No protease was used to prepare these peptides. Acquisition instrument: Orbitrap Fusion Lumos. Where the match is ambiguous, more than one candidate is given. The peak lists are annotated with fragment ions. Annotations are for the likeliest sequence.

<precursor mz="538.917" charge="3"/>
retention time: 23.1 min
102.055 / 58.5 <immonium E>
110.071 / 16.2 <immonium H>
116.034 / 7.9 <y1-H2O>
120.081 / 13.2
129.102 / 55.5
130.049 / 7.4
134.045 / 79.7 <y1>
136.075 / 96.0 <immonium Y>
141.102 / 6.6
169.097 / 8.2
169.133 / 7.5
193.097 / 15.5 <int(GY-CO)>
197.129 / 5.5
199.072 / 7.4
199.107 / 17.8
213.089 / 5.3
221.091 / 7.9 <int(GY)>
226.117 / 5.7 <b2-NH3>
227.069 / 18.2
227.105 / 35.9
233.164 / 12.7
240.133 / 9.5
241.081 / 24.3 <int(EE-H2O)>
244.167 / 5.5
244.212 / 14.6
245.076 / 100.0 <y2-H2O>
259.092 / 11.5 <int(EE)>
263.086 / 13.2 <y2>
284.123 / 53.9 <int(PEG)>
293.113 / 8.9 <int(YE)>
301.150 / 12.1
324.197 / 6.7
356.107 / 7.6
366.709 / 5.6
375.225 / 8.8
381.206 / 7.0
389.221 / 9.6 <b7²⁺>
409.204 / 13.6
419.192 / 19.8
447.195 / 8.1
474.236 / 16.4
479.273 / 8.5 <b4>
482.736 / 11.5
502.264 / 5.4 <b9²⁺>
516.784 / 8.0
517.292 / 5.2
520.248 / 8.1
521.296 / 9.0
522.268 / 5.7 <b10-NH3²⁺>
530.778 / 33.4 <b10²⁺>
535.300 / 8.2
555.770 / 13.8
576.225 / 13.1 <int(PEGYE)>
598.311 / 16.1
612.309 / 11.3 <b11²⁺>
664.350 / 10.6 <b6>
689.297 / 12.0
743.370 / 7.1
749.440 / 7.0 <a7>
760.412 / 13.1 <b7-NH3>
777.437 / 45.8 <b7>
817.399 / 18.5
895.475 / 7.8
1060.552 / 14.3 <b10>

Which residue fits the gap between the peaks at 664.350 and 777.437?
For a gap of 113.087, the match is leucine or isoleucine (L/I), with residue mass 113.084.

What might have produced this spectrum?
NKHVNALPEGYEED (99%)

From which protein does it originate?
Cytochrome c oxidase subunit 6A1, mitochondrial-like isoform X1 (LOC103509941, A0A1S4ECA7), residues 92 to 105 (shared; other genes: 1).

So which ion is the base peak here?
The signal at m/z 245.076 is annotated y2-H2O: the last 2 residues (ED), charge 1+ after loss of water.

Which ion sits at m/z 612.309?
m/z 612.309 is identified as b11²⁺, representing the first 11 residues (NKHVNALPEGY), charge 2+.

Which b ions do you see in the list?
b4, b6, b7, b9, b10 and b11.